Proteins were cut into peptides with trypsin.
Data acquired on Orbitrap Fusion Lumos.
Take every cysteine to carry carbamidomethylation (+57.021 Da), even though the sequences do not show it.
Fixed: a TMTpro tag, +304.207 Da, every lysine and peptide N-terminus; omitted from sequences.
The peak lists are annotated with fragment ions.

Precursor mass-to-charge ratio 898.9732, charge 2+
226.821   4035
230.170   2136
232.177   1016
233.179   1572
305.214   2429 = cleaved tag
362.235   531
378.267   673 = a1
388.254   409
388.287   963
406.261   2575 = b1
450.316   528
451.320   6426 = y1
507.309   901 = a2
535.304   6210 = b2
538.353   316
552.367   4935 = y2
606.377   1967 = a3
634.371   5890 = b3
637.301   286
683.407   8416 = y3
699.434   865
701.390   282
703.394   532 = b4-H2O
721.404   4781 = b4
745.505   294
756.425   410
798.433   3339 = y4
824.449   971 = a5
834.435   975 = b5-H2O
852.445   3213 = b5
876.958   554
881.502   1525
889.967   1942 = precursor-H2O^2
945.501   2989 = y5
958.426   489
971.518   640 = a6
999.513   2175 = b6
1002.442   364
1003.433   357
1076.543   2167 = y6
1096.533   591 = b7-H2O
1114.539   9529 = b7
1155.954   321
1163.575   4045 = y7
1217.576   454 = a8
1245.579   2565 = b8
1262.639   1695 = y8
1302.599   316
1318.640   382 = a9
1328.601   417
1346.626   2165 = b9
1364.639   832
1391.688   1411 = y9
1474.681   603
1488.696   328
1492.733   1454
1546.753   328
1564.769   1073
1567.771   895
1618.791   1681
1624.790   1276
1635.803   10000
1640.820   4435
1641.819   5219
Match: TQ[+0.9840]VSMFDMTK
Est. probability: 99%
Next best: none
PTMs: deamidation on Q2
Elemental formula: C66[13C]14H131N13[15N]4O24S2
Monoisotopic mass: 1795.9345 Da
Bond coverage: 9 of 9
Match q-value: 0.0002
Protein match: DM2 domain-containing protein (Bd1337, Q6MNC2)
Organism: Bdellovibrio bacteriovorus
Neutral mass: 1795.932 Da